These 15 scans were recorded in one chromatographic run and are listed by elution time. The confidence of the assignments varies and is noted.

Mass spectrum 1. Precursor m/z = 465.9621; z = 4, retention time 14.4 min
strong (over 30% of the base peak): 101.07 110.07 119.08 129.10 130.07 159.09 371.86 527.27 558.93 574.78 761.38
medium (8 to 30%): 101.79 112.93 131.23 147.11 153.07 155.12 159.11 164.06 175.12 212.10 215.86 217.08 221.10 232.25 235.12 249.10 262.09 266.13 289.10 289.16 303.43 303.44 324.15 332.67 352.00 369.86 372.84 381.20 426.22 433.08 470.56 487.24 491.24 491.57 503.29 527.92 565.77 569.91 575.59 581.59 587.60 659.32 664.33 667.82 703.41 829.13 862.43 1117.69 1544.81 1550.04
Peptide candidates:
1. TC[+57.0215]QHWSAQTPHTHNR | almost certain, 99%
Mods: carbamidomethylation on C2; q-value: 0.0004
Assignments: 110.07 (immonium H); 761.38 (y6); 159.09 (immonium W); 527.27 (y4); 574.78 (y10++); 101.07 (immonium Q); 381.20 (y6++); 664.33 (y5); 667.82 (y11++); 262.09 (b2); 332.67 (y5++); 175.12 (y1); 426.22 (y3); 862.43 (y7); 659.32 (y11-NH3++); 487.24 (y8-NH3++); 491.57 (y12+++ 13C); 289.16 (y2); 491.24 (y12+++); 565.77 (y10-H2O++)

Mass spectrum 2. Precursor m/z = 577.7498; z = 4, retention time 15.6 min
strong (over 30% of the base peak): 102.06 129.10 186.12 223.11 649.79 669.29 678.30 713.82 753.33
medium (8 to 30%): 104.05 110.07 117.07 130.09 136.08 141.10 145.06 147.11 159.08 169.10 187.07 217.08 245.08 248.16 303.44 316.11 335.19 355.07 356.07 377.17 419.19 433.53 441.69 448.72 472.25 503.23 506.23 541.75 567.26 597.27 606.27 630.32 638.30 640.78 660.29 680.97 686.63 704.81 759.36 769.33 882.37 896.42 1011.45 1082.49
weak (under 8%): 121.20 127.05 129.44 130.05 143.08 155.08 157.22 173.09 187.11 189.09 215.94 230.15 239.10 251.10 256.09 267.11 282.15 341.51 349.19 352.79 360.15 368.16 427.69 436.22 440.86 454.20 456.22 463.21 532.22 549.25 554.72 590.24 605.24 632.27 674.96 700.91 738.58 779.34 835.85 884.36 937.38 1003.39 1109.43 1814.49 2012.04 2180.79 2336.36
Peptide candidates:
1. SYK[+57.0215]MADEAGSEADHEGTHSTK | more likely than not, 70%
2. other | less likely, 30%
Assignments: 678.30 (y13++); 223.11 (a2); 753.33 (b6); 713.82 (y14++); 669.29 (y13-H2O++); 102.06 (immonium E); 129.10 (y1-H2O); 649.79 (y12++); 110.07 (immonium H); 882.37 (b7); 147.11 (y1); 541.75 (y10++); 448.72 (y8++); 503.23 (int. K[+57.0215]MAD); 606.27 (y11++); 248.16 (y2); 630.32 (y6); 335.19 (y3); 136.08 (immonium Y); 638.30 (b5); 759.36 (y7); 567.26 (b4); 441.69 (b7++); 433.53 (y12+++); 506.23 (y9++); 769.33 (y15-H2O++); 104.05 (immonium M); 896.42 (y8); 217.08 (int. SE); 130.09 (y1-NH3); 245.08 (int. DE); 145.06 (int. GS); 187.07 (int. AD); 377.17 (b6++); 1082.49 (y10); 704.81 (y14-H2O++); 597.27 (y11-H2O++); 159.08 (int. GT); 472.25 (y4); 1011.45 (y9); 419.19 (b3-NH3); 640.78 (y12-H2O++); 316.11 (int. ADE); 686.63 (y19+++); 117.07 (int. GS-CO); 436.22 (b3); 189.09 (int. ST); 251.10 (b2); 230.15 (y2-H2O); 835.85 (y16++); 605.24 (b11-NH3++); 127.05 (int. GS-H2O); 267.11 (int. HE); 368.16 (b6-H2O++); 349.19 (int. YK[+57.0215]); 549.25 (b4-H2O)

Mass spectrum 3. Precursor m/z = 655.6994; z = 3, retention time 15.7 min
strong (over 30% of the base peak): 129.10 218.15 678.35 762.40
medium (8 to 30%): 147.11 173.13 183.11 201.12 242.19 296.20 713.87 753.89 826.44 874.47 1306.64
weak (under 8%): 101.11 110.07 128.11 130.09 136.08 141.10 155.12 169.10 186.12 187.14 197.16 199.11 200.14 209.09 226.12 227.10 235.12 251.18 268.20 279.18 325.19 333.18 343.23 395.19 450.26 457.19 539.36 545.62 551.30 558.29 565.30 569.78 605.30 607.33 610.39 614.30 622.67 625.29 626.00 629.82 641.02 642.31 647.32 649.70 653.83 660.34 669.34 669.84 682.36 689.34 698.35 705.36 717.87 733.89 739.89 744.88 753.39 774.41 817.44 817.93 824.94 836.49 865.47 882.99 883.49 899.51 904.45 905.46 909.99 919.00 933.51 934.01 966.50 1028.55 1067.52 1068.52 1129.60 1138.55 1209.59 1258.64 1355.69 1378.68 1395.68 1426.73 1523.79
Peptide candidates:
1. VTIKPAPETEK[+57.0215]RPQDAK | more likely than not, 70%
2. other | less likely, 30%
Assignments: 129.10 (y1-H2O); 762.40 (y13++); 678.35 (y11++); 218.15 (y2); 242.19 (int. IK); 201.12 (b2); 826.44 (y14++); 296.20 (b3-H2O); 147.11 (y1); 713.87 (y12++); 874.47 (b15++); 173.13 (a2); 183.11 (b2-H2O); 753.89 (y13-NH3++); 1355.69 (y11); 753.39 (y13-H2O++); 130.09 (y1-NH3); 141.10 (int. PA-CO); 169.10 (int. PA); 565.30 (y9++); 622.67 (y16+++); 551.30 (y14+++); 883.49 (y15++ 13C); 669.84 (y11-NH3++); 899.51 (y7); 558.29 (y5); 649.70 (parent-H2O+++); 669.34 (y11-H2O++); 450.26 (y7++); 1129.60 (y9); 882.99 (y15++); 817.93 (y14-NH3++); 200.14 (y2-H2O); 227.10 (int. PE); 1523.79 (y13); 333.18 (y3); 934.01 (y16++ 13C); 817.44 (y14-H2O++); 1028.55 (y8); 395.19 (int. PAPE); 610.39 (b6); 101.11 (immonium K); 1426.73 (y12); 343.23 (int. TIK); 933.51 (y16++); 199.11 (int. PE-CO); 705.36 (y12-NH3++); 226.12 (int. PQ); 209.09 (int. PE-H2O); 836.49 (b8); 457.19 (int. PETE); 865.47 (b15-H2O++); 539.36 (b5); 625.29 (int. PAPETE); 629.82 (y10++); 1258.64 (y10); 909.99 (b16++); 642.31 (int. PETEK[+57.0215])

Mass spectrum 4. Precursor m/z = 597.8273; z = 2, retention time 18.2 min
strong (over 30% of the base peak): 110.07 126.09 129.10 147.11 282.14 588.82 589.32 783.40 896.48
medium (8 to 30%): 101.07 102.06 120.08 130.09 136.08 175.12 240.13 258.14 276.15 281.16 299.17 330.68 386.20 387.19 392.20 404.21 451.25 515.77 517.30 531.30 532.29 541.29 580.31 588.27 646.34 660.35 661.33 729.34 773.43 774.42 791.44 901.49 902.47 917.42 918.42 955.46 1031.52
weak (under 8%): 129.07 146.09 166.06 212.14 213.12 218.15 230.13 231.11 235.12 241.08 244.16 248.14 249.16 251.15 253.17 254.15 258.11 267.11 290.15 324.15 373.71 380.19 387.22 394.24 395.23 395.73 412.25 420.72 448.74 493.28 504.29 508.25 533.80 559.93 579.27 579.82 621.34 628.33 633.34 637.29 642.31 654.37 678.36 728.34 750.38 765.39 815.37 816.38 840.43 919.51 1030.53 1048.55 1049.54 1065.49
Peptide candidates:
1. QK[+42.0106]LHELQEK | highly likely, 90%
Mods: acetylation on K2; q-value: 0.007
Assignments: 589.32 (parent-NH3++); 588.82 (parent-H2O++); 129.10 (y1-H2O); 147.11 (y1); 783.40 (y6); 110.07 (immonium H); 126.09 (immonium K(ac)-NH3); 282.14 (b2-NH3); 896.48 (y7); 661.33 (b5-NH3); 130.09 (y1-NH3); 258.14 (y2-H2O); 646.34 (y5); 774.42 (b6-NH3); 276.15 (y2); 517.30 (y4); 101.07 (a1); 299.17 (b2); 902.47 (b7-NH3); 392.20 (y6++); 660.35 (b5-H2O); 532.29 (b4-NH3); 387.19 (y3-NH3); 281.16 (b2-H2O); 773.43 (b6-H2O); 451.25 (b7-H2O++); 791.44 (b6); 386.20 (y3-H2O); 102.06 (immonium E); 1031.52 (b8-NH3); 404.21 (y3); 531.30 (b4-H2O); 515.77 (b8-H2O++); 901.49 (b7-H2O); 330.68 (b5-H2O++); 380.19 (int. LHE); 394.24 (b3-H2O); 267.11 (int. HE); 678.36 (b5); 412.25 (b3); 448.74 (y7++); 628.33 (y5-H2O); 533.80 (y8++); 1030.53 (b8-H2O); 508.25 (int. HELQ); 1048.55 (b8); 919.51 (b7); 251.15 (int. LH); 387.22 (b6-H2O++); 258.11 (int. QE); 765.39 (y6-H2O); 395.23 (b3-NH3); 493.28 (int. LHEL)

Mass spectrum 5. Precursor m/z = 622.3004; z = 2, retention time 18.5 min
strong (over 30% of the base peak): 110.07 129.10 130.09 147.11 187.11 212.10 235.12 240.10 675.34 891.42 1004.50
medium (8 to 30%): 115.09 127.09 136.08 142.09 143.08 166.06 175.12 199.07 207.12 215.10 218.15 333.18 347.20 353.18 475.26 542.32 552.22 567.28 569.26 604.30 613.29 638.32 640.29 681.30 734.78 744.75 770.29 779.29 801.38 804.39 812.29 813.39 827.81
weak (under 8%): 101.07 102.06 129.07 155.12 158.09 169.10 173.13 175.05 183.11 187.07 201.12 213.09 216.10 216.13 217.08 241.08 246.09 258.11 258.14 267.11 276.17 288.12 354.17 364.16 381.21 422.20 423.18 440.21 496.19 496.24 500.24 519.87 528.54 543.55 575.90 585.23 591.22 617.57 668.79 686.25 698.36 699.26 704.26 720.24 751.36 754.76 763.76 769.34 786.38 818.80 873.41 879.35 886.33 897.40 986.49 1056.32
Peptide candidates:
1. QE[-18.0106]LSEAEQATR | more likely than not, 80%
2. other | less likely, 20%
Assignments: 240.10 (b2); 212.10 (a2); 1004.50 (y9); 891.42 (y8); 675.34 (y6); 804.39 (y7); 175.12 (y1); 613.29 (parent-H2O++); 604.30 (y5); 353.18 (b3); 475.26 (y4); 569.26 (b5); 347.20 (y3); 640.29 (b6); 769.34 (b7); 276.17 (y2); 786.38 (y7-H2O); 423.18 (b4-NH3); 102.06 (immonium E); 873.41 (y8-H2O); 101.07 (a1); 158.09 (y1-NH3); 440.21 (b4); 897.40 (b8); 422.20 (b4-H2O); 986.49 (y9-H2O); 288.12 (int. SEA)

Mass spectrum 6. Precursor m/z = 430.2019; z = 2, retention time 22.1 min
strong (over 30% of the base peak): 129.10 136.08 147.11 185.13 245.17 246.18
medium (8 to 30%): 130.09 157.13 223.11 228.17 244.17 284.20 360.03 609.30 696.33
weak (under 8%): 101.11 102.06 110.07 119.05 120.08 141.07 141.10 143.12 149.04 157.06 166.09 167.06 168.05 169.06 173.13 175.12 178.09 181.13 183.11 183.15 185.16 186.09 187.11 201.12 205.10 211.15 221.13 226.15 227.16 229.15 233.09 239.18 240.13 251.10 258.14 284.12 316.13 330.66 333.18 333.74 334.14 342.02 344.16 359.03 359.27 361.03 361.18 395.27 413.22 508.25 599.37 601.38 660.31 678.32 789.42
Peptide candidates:
1. YSTFGER | highly likely, 90%
Mods: none; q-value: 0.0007
Assignments: 136.08 (immonium Y); 609.30 (y5); 696.33 (y6); 223.11 (a2); 508.25 (y4); 120.08 (immonium F); 361.18 (y3); 175.12 (y1); 251.10 (b2); 344.16 (y3-NH3); 102.06 (immonium E); 233.09 (b2-H2O); 678.32 (y6-H2O); 334.14 (b3-H2O)

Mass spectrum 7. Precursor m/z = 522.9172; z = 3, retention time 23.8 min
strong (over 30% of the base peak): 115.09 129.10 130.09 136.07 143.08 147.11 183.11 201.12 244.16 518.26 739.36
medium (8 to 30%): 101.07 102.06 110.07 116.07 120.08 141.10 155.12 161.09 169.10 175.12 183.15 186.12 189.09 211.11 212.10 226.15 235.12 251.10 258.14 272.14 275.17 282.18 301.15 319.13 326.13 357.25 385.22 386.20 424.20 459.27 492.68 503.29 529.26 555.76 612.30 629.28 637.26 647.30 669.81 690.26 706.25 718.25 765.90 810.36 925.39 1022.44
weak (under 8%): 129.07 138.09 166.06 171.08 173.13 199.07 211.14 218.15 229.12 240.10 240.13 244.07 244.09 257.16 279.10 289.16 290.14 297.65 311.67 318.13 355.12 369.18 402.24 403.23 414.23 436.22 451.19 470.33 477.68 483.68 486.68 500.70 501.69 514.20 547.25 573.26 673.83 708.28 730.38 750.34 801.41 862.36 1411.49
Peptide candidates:
1. EVDLK[+57.0215]DYEDQQK | highly likely, 90%
Mods: carbamidomethylation on K5; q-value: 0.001
Assignments: 136.07 (immonium Y); 129.10 (y1-H2O); 201.12 (a2); 147.11 (y1); 739.36 (b6-H2O); 130.09 (y1-NH3); 518.26 (y4); 102.06 (a1); 647.30 (y5); 925.39 (y7); 211.11 (b2-H2O); 555.76 (y8++); 258.14 (y2-NH3); 386.20 (y3-NH3); 529.26 (int. DLK[+57.0215]D); 669.81 (y10++); 612.30 (y9++); 385.22 (y3-H2O); 810.36 (y6); 101.07 (immonium Q); 275.17 (y2); 326.13 (b3-H2O); 629.28 (y5-H2O); 257.16 (y2-H2O); 403.23 (y3); 414.23 (int. DLK[+57.0215]); 229.12 (b2); 138.09 (y2++); 547.25 (y8-NH3++)

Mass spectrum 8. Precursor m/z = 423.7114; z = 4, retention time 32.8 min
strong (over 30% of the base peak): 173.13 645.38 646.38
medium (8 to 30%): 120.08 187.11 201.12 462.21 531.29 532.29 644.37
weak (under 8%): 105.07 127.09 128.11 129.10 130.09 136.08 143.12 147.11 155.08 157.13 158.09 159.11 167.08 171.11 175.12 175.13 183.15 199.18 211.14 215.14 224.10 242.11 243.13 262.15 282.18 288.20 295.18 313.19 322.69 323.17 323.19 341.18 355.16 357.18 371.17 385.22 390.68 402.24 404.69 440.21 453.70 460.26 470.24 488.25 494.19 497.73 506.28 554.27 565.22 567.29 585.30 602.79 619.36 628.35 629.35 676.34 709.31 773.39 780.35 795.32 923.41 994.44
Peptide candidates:
1. GPSVFPLAPC[+57.0215]SRSTSE | more likely than not, 75%
2. other | less likely, 25%
Assignments: 120.08 (immonium F); 462.21 (y8++); 497.73 (y9++); 470.24 (b5-H2O); 224.10 (b3-H2O); 923.41 (y8); 323.17 (b4-H2O); 127.09 (a2); 585.30 (b6); 155.08 (b2); 488.25 (b5); 242.11 (b3); 554.27 (y10++); 313.19 (a4); 994.44 (y9); 341.18 (b4); 602.79 (y11++); 453.70 (y8-NH3++); 460.26 (a5); 567.29 (b6-H2O)

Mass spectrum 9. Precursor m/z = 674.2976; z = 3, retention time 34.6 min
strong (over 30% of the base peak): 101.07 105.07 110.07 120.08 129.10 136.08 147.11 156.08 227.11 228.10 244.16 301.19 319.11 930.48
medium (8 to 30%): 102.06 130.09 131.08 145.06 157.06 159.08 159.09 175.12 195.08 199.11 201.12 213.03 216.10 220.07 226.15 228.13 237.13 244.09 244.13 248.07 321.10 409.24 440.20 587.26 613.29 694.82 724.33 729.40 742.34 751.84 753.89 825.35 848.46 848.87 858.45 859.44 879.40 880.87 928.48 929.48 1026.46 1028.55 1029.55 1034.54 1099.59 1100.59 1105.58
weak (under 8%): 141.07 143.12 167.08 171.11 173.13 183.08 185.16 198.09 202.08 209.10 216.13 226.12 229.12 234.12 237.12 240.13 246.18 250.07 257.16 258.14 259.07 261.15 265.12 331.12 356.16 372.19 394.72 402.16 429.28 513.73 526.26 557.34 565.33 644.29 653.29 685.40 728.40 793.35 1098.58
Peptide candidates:
1. SGVQM[+15.9949]NTNFFHESGLEAH | almost certain, 99%
Mods: oxidation on M5; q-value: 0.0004
Assignments: 156.08 (y1); 110.07 (immonium H); 227.11 (y2); 101.07 (immonium Q); 120.08 (immonium F); 879.40 (y8); 244.13 (b3); 613.29 (y6); 742.34 (y7); 724.33 (y7-H2O); 102.06 (immonium E); 1026.46 (y9); 440.20 (y8++); 751.84 (y13++); 145.06 (b2); 825.35 (y14++); 694.82 (y12++); 880.87 (y15-NH3++); 513.73 (y9++); 209.10 (y2-H2O); 526.26 (y5); 356.16 (y3); 226.12 (b3-H2O); 793.35 (y14-CH4SO++); 240.13 (int. SGL-H2O); 644.29 (y11++); 258.14 (int. SGL); 216.13 (a3); 372.19 (b4)

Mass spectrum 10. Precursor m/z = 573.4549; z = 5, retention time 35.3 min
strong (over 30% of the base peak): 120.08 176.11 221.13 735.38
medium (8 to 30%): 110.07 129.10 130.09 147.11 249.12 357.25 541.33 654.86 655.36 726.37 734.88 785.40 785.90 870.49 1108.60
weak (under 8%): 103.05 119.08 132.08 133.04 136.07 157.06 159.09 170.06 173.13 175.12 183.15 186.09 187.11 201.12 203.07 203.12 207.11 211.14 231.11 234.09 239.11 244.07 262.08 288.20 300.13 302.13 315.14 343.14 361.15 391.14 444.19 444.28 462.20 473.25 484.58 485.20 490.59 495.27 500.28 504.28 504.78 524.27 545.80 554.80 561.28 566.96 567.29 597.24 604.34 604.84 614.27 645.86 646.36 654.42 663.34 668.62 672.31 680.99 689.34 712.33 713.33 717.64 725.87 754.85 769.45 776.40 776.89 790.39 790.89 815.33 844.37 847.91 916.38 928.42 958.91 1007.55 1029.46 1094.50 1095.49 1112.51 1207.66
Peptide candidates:
1. WQQGNVFSC[+119.0041]SVMHEALHNHYTQK | about even, 40%
2. other | about even, 60%
Assignments: 120.08 (immonium F); 147.11 (y1); 129.10 (y1-H2O); 110.07 (immonium H); 130.09 (y1-NH3); 159.09 (immonium W); 713.33 (b6); 689.34 (y11++); 668.62 (y16+++); 847.91 (y14++); 136.07 (immonium Y); 614.27 (b5); 315.14 (b2); 754.85 (y12++); 790.39 (y6); 300.13 (int. QGN); 717.64 (y17+++); 958.91 (y15++); 597.24 (b5-NH3)

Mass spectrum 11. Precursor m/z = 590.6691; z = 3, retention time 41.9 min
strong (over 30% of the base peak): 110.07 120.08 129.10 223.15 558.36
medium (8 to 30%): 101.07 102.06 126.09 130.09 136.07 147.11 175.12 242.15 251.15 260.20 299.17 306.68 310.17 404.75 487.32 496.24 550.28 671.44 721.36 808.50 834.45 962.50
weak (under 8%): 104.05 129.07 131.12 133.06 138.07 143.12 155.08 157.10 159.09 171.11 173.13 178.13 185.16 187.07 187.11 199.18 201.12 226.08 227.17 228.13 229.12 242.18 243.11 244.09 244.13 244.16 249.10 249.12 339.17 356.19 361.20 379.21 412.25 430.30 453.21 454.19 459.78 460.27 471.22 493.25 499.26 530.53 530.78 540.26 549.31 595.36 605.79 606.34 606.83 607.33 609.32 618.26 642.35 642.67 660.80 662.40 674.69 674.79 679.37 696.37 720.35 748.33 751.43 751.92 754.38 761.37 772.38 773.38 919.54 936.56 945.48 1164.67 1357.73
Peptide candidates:
1. HIQNIDIQHLAGK[+42.0106]LK | highly likely, 90%
Mods: acetylation on K13; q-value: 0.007
Assignments: 110.07 (immonium H); 223.15 (a2); 129.10 (y1-H2O); 558.36 (y5); 251.15 (b2); 721.36 (b6); 147.11 (y1); 671.44 (y6); 808.50 (y7); 962.50 (b8); 130.09 (y1-NH3); 126.09 (immonium K(ac)-NH3); 299.17 (int. AGK[+42.0106]); 101.07 (immonium Q); 487.32 (y4); 404.75 (y7++); 550.28 (b9++); 834.45 (b7); 260.20 (y2); 242.15 (int. IQ); 493.25 (b4); 751.92 (y13-NH3++); 361.20 (b3-H2O); 606.34 (b5); 1164.67 (y10); 412.25 (int. LAGK[+42.0106]); 243.11 (int. QN); 379.21 (b3); 228.13 (int. NI); 244.16 (y4++); 936.56 (y8); 945.48 (b8-NH3); 201.12 (int. ID-CO); 607.33 (b10++ 13C); 751.43 (y13-H2O++); 143.12 (immonium K(ac)); 642.35 (b11++); 129.07 (int. AG); 229.12 (int. ID); 460.27 (y8-NH3++); 356.19 (int. IQN); 471.22 (int. QNID); 606.83 (b10++); 430.30 (y3); 242.18 (y2-H2O)

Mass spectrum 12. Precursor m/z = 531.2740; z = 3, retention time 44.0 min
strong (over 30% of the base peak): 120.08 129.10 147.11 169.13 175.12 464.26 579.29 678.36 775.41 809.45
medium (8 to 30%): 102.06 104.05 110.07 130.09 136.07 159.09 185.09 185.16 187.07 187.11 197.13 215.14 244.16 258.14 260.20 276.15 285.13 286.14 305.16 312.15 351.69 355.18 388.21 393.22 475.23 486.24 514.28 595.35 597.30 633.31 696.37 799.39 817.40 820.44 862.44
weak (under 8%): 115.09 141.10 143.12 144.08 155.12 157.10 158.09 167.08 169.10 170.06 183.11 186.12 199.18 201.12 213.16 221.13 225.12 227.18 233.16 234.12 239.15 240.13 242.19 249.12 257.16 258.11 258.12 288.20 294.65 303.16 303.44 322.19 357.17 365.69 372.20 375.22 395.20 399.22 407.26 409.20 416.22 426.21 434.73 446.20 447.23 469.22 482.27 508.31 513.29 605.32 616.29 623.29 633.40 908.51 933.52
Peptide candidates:
1. WK[+57.0215]NFPSPVDAAFR | more likely than not, 70%
2. other | less likely, 30%
Assignments: 579.29 (y5); 775.41 (y7); 120.08 (immonium F); 464.26 (y4); 678.36 (y6); 169.13 (int. PV-CO); 175.12 (y1); 633.31 (b4); 159.09 (immonium W); 388.21 (y7++); 355.18 (b2-NH3); 197.13 (int. PV); 862.44 (y8); 799.39 (b6-H2O); 312.15 (int. PVD); 486.24 (b3); 286.14 (int. VDA); 187.07 (int. DA); 817.40 (b6); 185.09 (int. PS); 393.22 (y3); 305.16 (y2-NH3); 605.32 (a4); 167.08 (int. PS-H2O); 322.19 (y2); 372.20 (b2); 616.29 (b4-NH3); 447.23 (y4-NH3); 157.10 (int. PS-CO); 469.22 (b3-NH3); 446.20 (int. NFPS); 158.09 (y1-NH3); 365.69 (b5++); 357.17 (b5-NH3++); 258.11 (int. DAA); 409.20 (b6++)

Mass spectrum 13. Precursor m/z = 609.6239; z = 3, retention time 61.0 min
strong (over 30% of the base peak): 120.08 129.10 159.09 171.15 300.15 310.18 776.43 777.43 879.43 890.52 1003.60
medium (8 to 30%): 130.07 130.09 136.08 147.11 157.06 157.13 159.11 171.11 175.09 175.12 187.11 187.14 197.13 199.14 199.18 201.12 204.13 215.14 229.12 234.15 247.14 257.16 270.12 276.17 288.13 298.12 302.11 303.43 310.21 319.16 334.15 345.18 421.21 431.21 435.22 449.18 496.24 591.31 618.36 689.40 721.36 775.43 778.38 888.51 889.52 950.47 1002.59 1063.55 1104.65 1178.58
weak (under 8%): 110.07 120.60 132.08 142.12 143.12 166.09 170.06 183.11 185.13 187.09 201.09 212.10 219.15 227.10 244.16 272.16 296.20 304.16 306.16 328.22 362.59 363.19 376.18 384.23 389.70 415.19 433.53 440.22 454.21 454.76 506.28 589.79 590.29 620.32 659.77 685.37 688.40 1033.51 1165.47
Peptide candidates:
1. EWFWDLATGTMK[+57.0215]ER | more likely than not, 65%
2. EWFWDLATGTM[+57.0215]KER | less likely, 5%
3. other | less likely, 30%
Assignments (best match): 120.08 (immonium F); 300.15 (int. DLA); 159.09 (immonium W); 879.43 (y7); 950.47 (y8); 778.38 (y6); 175.12 (y1); 288.13 (a2); 431.21 (y7-H2O++); 721.36 (y5); 298.12 (b2-H2O); 1178.58 (y10); 449.18 (int. FWD); 1063.55 (y9); 440.22 (y7++); 389.70 (y6++); 590.29 (y10++ 13C); 620.32 (y4); 589.79 (y10++); 304.16 (y2)

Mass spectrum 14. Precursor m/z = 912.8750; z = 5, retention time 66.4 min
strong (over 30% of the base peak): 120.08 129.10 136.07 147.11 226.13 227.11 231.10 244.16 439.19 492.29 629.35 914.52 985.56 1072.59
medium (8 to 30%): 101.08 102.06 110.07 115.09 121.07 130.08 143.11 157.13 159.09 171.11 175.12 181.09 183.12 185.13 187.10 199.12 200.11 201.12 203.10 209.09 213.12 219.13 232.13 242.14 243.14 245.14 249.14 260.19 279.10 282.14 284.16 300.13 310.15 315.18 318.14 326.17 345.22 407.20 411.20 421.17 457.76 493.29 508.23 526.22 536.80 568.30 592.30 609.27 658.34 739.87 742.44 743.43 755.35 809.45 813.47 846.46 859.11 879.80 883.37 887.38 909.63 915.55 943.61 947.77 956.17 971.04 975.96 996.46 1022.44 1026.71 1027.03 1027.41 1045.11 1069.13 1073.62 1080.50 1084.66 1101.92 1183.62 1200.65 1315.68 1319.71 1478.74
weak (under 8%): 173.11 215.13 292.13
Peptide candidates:
1. EPTESTQQLNKPEVLEVTLN[+0.9840]RPFLFAVYDQSATALHFLGR | about even, 45%
2. EPTESTQQLNKPEVLEVTLNRPFLFAVYDQSATALHFLGR at M+1 | less likely, 15%
3. EPTESTQQLN[+0.9840]KPEVLEVTLNRPFLFAVYDQSATALHFLGR | less likely, 15%
4. other | less likely, 25%
Assignments (best match): 120.08 (immonium F); 136.07 (immonium Y); 629.35 (y5); 914.52 (y8); 1072.59 (y10); 985.56 (y9); 492.29 (y4); 742.44 (y6); 209.09 (b2-H2O); 813.47 (y7); 110.07 (immonium H); 1315.68 (y12); 739.87 (y13++); 996.46 (b9-H2O); 345.22 (y3); 315.18 (y5++); 102.06 (a1); 1200.65 (y11); 956.17 (y25+++); 1478.74 (y13); 493.29 (y9++); 175.12 (y1); 457.76 (y8++); 658.34 (y12++); 568.30 (int. PEVLE); 1183.62 (y11-NH3); 536.80 (y10++)

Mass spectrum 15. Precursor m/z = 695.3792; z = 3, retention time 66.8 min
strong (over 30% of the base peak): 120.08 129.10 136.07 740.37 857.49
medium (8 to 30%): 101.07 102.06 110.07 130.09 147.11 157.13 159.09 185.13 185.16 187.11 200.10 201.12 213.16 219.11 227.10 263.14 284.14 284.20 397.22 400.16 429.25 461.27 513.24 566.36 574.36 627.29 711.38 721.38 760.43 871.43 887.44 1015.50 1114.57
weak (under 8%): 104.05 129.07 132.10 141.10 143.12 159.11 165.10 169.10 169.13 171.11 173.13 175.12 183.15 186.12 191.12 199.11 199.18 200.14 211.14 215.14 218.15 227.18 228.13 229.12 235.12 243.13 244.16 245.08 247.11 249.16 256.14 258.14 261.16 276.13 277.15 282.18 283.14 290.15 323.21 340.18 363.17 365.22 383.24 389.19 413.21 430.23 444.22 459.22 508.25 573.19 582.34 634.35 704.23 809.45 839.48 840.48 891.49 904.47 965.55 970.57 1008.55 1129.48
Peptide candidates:
1. DFHINLFQVLPWLK[+57.0215]EK | more likely than not, 75%
2. other | less likely, 25%
Assignments: 120.08 (immonium F); 857.49 (y6); 129.10 (y1-H2O); 740.37 (b6); 1015.50 (b8); 110.07 (immonium H); 101.07 (immonium Q); 887.44 (b7); 159.09 (immonium W); 461.27 (y3); 284.14 (int. PW); 400.16 (b3); 627.29 (b5); 185.16 (int. VL-CO); 147.11 (y1); 574.36 (y4); 429.25 (y6++); 1114.57 (b9); 213.16 (int. VL); 760.43 (y5); 130.09 (y1-NH3); 513.24 (b4); 397.22 (int. LPW); 711.38 (int. PWLK[+57.0215]E); 102.06 (immonium E); 970.57 (y7); 228.13 (int. IN); 200.14 (int. IN-CO); 276.13 (int. FQ); 256.14 (int. PW-CO); 183.15 (int. LP-CO); 508.25 (b8++); 840.48 (y6-H2O 13C); 839.48 (y6-H2O); 211.14 (int. LP); 444.22 (b7++); 261.16 (int. LF); 258.14 (y2-H2O); 582.34 (int. PWLK[+57.0215])

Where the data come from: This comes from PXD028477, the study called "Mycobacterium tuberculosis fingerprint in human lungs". Species listed for the study: Homo sapiens and Mycobacterium tuberculosis H37Rv. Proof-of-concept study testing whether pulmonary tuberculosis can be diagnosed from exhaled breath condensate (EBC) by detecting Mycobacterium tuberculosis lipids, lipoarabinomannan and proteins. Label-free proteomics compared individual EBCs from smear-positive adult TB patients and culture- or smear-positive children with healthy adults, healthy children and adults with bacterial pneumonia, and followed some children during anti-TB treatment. Sample details: material: exhaled breath condensate; extract: total protein, trypsin digest. Peptides were generated by digestion with trypsin. The mass spectrometer was Q Exactive HF-X.